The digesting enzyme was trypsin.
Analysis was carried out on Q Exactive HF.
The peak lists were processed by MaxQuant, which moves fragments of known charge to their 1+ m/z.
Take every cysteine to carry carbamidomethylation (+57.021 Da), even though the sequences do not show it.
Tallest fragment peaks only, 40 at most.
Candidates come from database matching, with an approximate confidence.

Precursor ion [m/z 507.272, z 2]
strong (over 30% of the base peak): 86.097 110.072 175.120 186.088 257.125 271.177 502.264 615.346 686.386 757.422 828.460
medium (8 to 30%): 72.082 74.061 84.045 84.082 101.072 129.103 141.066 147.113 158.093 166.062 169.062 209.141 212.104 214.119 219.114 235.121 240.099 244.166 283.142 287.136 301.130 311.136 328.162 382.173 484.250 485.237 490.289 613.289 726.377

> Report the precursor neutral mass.
Applying (m/z − 1.00728) × 2 yields 1012.529 Da.

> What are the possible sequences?
ANAAAIPTER 99%

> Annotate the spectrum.
74.061 imm. T
84.045 imm. E-H2O
86.097 imm. L/I
158.093 a2
169.062 b2-NH3
175.120 y1
186.088 b2
214.119 int AAA
240.099 b3-NH3
257.125 b3
287.136 y2-NH3
311.136 b4-NH3
328.162 b4
382.173 b5-NH3
484.250 y4-H2O
485.237 y4-NH3
502.264 y4
615.346 y5
686.386 y6
757.422 y7
828.460 y8

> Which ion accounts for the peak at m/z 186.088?
mz=186.088; ion=b2; description=the first 2 residues (AN), charge 1+